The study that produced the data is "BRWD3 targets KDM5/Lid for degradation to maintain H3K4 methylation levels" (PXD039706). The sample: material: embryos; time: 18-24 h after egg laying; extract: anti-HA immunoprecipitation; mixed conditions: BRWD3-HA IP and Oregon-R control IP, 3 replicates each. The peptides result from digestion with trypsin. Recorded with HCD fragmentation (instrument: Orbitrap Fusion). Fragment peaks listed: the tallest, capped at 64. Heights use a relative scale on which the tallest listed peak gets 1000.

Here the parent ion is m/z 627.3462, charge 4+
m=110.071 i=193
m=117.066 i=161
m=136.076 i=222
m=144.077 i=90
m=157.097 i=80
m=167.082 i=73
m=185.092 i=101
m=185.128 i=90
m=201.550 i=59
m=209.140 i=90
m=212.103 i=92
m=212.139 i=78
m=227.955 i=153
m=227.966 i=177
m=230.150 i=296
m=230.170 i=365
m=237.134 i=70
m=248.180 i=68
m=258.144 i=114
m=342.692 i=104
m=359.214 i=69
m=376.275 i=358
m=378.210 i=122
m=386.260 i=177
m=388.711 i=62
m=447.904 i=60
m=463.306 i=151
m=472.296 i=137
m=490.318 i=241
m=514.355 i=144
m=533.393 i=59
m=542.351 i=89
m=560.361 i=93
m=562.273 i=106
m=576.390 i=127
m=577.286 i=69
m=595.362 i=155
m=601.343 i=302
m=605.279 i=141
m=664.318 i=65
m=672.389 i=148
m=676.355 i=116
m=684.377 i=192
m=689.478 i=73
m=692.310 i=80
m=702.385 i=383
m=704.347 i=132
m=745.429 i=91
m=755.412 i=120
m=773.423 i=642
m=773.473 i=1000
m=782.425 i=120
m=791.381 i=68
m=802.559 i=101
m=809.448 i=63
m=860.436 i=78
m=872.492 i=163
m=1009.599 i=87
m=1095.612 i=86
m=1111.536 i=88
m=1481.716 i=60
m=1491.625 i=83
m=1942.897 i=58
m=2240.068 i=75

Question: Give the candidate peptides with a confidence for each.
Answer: (tmt)-EIETAVASPNQQHVPSVNK(tmt) - 0.99

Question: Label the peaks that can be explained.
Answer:
110.07	Imm-H
157.10	internal SP-CO
167.08	internal SP-H2O
185.09	internal SP
209.14	internal HV-CO
212.10	internal PN
230.17	cleaved tag
237.13	internal HV
258.14	internal VAS
359.21	b1
376.28	y1
472.30	b2
490.32	y2
601.34	b3
605.28	internal PNQQH
684.38	b4-H2O
702.39	b4
704.35	internal PNQQHV
745.43	a5
755.41	b5-H2O
773.42	b5
773.47	y5
782.43	y12++
872.49	b6
1009.60	y7